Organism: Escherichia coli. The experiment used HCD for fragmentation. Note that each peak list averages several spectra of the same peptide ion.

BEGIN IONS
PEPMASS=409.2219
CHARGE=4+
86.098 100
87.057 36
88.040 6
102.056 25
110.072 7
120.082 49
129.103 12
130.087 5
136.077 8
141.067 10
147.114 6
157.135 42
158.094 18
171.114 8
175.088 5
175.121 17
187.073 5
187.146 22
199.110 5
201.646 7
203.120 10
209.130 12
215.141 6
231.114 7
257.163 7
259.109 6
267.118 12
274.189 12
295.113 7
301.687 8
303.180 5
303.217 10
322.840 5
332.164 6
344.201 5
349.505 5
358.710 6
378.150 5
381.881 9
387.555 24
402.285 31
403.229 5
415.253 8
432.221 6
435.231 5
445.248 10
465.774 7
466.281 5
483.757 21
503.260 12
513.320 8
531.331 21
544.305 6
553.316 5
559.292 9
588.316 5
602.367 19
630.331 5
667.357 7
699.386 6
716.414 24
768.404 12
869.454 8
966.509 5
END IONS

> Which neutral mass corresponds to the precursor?
1632.858 Da, from (m/z − 1.00728) × 4.

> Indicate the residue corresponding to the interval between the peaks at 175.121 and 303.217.
Observed 128.096, residue mass 128.095, matched to lysine (K).

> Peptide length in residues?
A total of 15 residues.

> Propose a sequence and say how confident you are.
AINALANPTTNSYKR
How sure: 99%
Lower-ranked matches: none in contention

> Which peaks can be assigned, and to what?
86.10 (immonium L/I) | 157.14 (a2) | 87.06 (immonium N) | 483.76 (y8^2) | 158.09 (y1-NH3) | 175.12 (y1) | 768.40 (y6) | 303.22 (y2) | 869.45 (y7) | 136.08 (immonium Y) | 667.36 (y5) | 966.51 (y8) | 435.23 (y7^2) | 553.32 (y4) | 322.84 (y8^3) | 466.28 (y3)